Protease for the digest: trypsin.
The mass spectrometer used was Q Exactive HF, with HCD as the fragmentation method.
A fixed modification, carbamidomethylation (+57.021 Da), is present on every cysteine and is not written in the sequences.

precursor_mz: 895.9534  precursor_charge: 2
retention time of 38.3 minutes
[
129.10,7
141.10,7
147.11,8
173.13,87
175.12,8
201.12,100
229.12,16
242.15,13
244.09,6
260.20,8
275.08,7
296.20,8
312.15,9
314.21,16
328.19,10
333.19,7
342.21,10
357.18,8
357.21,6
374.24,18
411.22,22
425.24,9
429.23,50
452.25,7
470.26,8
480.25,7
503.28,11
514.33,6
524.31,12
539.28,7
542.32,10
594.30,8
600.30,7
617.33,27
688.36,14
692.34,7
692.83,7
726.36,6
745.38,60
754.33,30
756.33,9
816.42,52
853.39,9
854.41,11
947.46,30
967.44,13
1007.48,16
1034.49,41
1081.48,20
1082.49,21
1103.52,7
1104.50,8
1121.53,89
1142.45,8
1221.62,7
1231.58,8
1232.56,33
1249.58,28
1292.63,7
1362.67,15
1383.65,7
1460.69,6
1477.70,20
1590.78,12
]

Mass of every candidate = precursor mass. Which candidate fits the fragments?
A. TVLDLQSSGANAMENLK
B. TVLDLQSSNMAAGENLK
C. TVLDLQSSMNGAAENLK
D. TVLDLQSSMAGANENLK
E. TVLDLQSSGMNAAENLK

Candidate D, TVLDLQSSMAGANENLK. Matched b and y fragment ions: 15 for A, 16 for B, 16 for C, 19 for D and 15 for E.

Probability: 0.99
Assigned peaks: 129.10 is y_1-18 | 147.11 is y_1 | 173.13 is a_2 | 201.12 is b_2 | 229.12 is internal-LD | 242.15 is internal-LQ | 244.09 is internal-NE | 260.20 is y_2 | 296.20 is b_3-18 | 314.21 is b_3 | 328.19 is internal-VLD | 342.21 is internal-LDL | 357.18 is internal-DLQ | 357.21 is y_3-17 | 374.24 is y_3 | 411.22 is b_4-18 | 429.23 is b_4 | 470.26 is internal-LDLQ | 503.28 is y_4 | 514.33 is a_5 | 524.31 is b_5-18 | 542.32 is b_5 | 600.30 is y_5-17 | 617.33 is y_5 | 688.36 is y_6 | 745.38 is y_7 | 816.42 is y_8 | 947.46 is y_9 | 1034.49 is y_10 | 1104.50 is y_11-17 | 1121.53 is y_11 | 1231.58 is y_12-18 | 1232.56 is y_12-17 | 1249.58 is y_12 | 1362.67 is y_13 | 1477.70 is y_14 | 1590.78 is y_15